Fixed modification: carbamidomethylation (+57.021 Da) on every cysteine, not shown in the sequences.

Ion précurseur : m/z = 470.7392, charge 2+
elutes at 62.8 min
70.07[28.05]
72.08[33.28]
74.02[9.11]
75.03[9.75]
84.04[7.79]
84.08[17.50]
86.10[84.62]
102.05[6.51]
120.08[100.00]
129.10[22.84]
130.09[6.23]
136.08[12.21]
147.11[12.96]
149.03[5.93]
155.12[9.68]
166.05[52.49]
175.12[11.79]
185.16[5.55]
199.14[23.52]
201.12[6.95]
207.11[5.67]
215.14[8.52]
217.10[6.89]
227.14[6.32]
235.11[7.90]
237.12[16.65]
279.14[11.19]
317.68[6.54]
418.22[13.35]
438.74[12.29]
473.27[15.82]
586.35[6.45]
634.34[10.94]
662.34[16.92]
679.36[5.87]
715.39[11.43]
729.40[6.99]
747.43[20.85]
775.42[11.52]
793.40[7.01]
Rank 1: FNRPFLM[Oxidation], 0.99
Mods: oxidation on M7
Elemental formula: C44H65N11O10S
Error: +0.2 ppm
Intensity explained: 59%
Cleavages seen: 5 of 6
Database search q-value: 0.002
Termini: one end was not made by the enzyme
Residues the ladder does not order: P4-F5
Assigned peaks:
Imm-P 70.07
Imm-L/I 86.10
y1-64 102.05
Imm-F 120.08
y1 166.05
y2-64 215.14
y2 279.14
b3 418.22
prec-64^2 438.74
a5 634.34
b5 662.34
y5 679.36
y6-64 729.40
a6 747.43
b6 775.42
y6 793.40

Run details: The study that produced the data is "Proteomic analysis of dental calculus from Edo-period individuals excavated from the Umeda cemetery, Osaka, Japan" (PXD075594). Derived from Homo sapiens. Conditions of this sample: material: dental calculus (archaeological). The peptides come from proteins digested with trypsin. Instrument used: Q Exactive Plus. Fragmentation used: HCD.